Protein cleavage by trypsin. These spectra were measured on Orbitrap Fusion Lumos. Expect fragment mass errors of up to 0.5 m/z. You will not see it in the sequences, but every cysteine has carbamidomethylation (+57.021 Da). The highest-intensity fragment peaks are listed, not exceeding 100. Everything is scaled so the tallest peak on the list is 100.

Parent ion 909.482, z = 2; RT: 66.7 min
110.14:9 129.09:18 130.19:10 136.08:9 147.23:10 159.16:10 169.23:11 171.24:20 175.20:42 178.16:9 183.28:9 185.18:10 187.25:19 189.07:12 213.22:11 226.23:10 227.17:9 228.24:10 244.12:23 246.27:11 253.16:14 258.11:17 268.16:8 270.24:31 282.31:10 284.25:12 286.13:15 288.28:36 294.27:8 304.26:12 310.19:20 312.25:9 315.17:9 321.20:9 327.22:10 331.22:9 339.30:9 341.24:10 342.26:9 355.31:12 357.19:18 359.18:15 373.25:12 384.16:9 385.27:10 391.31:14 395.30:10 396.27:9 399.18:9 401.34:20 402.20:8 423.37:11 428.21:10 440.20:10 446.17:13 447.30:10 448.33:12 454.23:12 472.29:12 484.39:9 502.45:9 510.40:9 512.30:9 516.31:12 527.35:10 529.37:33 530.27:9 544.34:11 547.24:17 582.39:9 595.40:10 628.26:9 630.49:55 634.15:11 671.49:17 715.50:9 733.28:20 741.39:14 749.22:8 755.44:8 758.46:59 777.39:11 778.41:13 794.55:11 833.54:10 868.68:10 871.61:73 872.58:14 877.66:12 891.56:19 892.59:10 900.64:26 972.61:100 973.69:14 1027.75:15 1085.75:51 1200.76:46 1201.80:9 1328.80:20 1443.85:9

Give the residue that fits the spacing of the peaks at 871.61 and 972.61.
Delta = 101.00; match: threonine (T) (residue mass 101.05).

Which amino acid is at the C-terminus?
Arginine, written R.

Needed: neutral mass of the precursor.
1816.949 Da, calculated as (m/z − 1.00728) × 2.

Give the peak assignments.
159.16 a2, 169.23 b2-18, 175.20 y1, 187.25 b2, 270.24 b3-18 or y2-18, 288.28 y2, 357.19 b4-18, 401.34 y3, 472.29 b5-18, 529.37 y4, 530.27 y4+i, 630.49 y5, 733.28 b7, 758.46 y6, 871.61 y7, 872.58 y7+i, 900.64 prec-18^2, 972.61 y8, 973.69 y8+i, 1085.75 y9, 1200.76 y10, 1201.80 y10+i, 1328.80 y11, 1443.85 y12

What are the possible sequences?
{"VSTSDQDLTLQTQILR": "confident"}

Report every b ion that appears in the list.
b2 and b7.

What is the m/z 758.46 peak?
The ion observed at m/z 758.46 is y6. It represents the last 6 residues (QTQILR), charge 1+.

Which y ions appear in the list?
y1, y2, y3, y4, y5, y6, y7, y8, y9, y10, y11 and y12.

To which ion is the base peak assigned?
The peak at m/z 972.61 belongs to y8, i.e. the last 8 residues (TLQTQILR), charge 1+.